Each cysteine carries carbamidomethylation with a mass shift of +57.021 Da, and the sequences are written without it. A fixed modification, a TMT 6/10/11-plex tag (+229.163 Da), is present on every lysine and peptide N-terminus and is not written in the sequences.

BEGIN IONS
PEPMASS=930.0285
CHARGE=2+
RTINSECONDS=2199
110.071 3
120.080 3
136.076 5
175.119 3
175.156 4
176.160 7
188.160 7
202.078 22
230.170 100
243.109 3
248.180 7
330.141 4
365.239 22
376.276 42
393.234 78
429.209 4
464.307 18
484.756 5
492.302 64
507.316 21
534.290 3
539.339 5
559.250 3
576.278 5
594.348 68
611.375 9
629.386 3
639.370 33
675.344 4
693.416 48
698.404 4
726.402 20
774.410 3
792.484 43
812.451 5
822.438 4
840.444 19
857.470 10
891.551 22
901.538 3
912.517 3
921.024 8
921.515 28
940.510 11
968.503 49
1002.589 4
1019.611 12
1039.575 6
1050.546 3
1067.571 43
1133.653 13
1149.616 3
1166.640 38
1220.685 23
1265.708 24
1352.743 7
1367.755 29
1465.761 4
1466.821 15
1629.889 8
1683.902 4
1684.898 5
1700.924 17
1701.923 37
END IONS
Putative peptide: YVFSNQVVVSMK
Reliability: 0.99
Mods: only the fixed ones
Molecular formula: C80[13C]8H141N17[15N]2O22S
Calculated monoisotopic mass: 1858.0428 Da
Precursor mass error: -0.2 ppm
Share of listed intensity explained: 85%
Bond coverage: 11 of 11
Neutral mass: 1858.042 Da
Order taken from the database: none
Peaks accounted for: 230.17 whole tag | 393.23 b1+ | 594.35 y3+ | 492.30 b2+ | 968.50 b6+ | 693.42 y4+ | 1067.57 b7+ | 792.48 y5+ | 376.28 y1+ | 1166.64 b8+ | 639.37 b3+ | 1367.76 y10+ | 921.52 parent-NH3++ | 1265.71 b9+ | 1220.69 y9+ | 891.55 y6+ | 365.24 a1+ | 507.32 y2+ | 726.40 b4+ | 840.44 b5+ | 464.31 a2+ | 1466.82 y11+ | 1133.65 y8+ | 1019.61 y7+ | 940.51 a6+ | 611.38 a3+ | 921.02 parent-H2O++ | 1352.74 b10+ | 1039.58 a7+ | 812.45 a5+ | 136.08 Imm-Y | 330.14 internal-SNQ | 698.40 a4+ | 1465.76 b11-H2O+ | 1002.59 y7-NH3+ | 429.21 internal-SNQV | 822.44 b5-H2O+ | 1149.62 b8-NH3+ | 120.08 Imm-F | 1050.55 b7-NH3+ | 243.11 internal-NQ

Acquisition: Species sampled: Chryseobacterium sp. P567. Experimental condition: strain: WX1; material: cells; time: 24 h; medium: doxycycline degradation medium. The protease used was trypsin. Precursors were fragmented using HCD; instrument: Orbitrap Exploris 480.